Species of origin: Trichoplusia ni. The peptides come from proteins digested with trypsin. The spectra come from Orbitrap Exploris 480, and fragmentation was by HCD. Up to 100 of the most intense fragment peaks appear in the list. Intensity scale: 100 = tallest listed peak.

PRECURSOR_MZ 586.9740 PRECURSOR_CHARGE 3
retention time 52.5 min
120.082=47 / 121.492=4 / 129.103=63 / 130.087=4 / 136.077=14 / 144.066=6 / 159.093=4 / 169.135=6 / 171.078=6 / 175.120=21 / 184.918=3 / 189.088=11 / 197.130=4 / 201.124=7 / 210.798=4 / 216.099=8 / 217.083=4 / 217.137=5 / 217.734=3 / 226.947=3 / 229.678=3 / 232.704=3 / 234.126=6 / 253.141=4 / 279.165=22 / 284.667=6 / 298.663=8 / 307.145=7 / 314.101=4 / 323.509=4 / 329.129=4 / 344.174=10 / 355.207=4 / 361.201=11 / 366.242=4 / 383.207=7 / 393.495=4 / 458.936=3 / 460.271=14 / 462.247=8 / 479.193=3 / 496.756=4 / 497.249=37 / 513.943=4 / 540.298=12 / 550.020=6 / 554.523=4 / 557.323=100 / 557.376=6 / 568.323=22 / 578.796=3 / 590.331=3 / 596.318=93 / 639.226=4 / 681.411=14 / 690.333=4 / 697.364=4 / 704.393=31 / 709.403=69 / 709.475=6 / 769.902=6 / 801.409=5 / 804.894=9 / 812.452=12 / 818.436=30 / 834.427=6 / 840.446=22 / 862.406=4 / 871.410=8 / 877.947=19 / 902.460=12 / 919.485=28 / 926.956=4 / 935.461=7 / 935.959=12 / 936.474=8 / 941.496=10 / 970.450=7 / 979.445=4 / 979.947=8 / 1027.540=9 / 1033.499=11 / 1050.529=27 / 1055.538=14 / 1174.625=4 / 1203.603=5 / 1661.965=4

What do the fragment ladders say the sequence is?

Charge 3+ and m/z 586.9740 put the neutral mass of the precursor at 1757.900 Da.

Reading from the C-terminal end, the y series starts at water plus a proton (19.018):
y1 175.120: +156.102 = R
y2 361.201: +186.081 = W
y3 460.271: +99.070 = V
y4 557.323: +97.052 = P
y5 704.393: +147.070 = F
y6 818.436: +114.043 = N
y7 919.485: +101.049 = T
y8 1050.529: +131.044 = M
Between the last y ion and the whole peptide (MH+): 708.38 = a gap of unknown composition

The b series goes from the N-terminus, and its starting value is a proton (1.007):
b? 383.207: +382.200 = a gap of unknown composition
b? 497.249: +114.042 = N
b? 596.318: +99.069 = V
b? 709.403: +113.085 = L/I
b? 840.446: +131.043 = M
b? 941.496: +101.050 = T
b? 1055.538: +114.042 = N

Sequence with mass gaps: [gap 382.200]NVLMTNFPVWR. Any L could be I.

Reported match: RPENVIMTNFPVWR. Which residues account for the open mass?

RPE accounts for the 382.200 gap (calc. 382.196).
The peptide's calculated mass is 1757.904 Da.

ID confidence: high, 99%
What each peak is: 120.082 [imm F] | 159.093 [imm W] | 169.135 [internal-PV-CO] | 175.120 [y1] | 197.130 [internal-PV] | 216.099 [internal-TN] | 279.165 [y4^2] | 298.663 [b5^2] | 344.174 [y2-NH3] | 355.207 [b6^2] | 361.201 [y2] | 383.207 [b3] | 460.271 [y3] | 462.247 [b8-H2O^2] | 497.249 [b4] | 540.298 [y4-NH3] | 557.323 [y4] | 568.323 [a5] | 596.318 [b5] | 681.411 [a6] | 704.393 [y5] | 709.403 [b6] | 801.409 [y6-NH3] | 812.452 [a7] | 818.436 [y6] | 840.446 [b7] | 902.460 [y7-NH3] | 919.485 [y7] | 941.496 [b8] | 1027.540 [a9] | 1033.499 [y8-NH3] | 1050.529 [y8] | 1055.538 [b9]